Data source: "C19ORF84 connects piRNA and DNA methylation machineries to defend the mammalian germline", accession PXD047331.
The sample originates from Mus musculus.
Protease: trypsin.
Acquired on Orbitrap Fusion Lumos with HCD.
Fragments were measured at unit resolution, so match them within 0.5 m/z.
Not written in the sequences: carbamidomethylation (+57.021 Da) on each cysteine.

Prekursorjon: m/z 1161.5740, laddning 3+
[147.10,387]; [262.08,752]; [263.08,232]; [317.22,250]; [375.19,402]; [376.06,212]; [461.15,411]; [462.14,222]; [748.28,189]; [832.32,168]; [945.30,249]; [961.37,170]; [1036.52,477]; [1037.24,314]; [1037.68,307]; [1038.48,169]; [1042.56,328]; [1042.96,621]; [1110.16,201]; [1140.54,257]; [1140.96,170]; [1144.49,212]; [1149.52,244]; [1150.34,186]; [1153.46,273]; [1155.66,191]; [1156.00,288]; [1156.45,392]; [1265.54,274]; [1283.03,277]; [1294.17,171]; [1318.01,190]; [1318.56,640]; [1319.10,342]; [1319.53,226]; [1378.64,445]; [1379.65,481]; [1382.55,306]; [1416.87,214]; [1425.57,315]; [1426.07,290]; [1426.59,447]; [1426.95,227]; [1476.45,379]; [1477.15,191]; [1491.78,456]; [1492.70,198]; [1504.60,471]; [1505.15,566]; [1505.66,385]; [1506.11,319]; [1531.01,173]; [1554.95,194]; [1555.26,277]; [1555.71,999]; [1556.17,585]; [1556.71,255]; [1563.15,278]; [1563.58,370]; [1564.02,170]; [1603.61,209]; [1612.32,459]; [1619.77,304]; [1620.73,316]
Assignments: no ion series assigned
Peptide candidates: unassigned
Observed mass: 3481.700 Da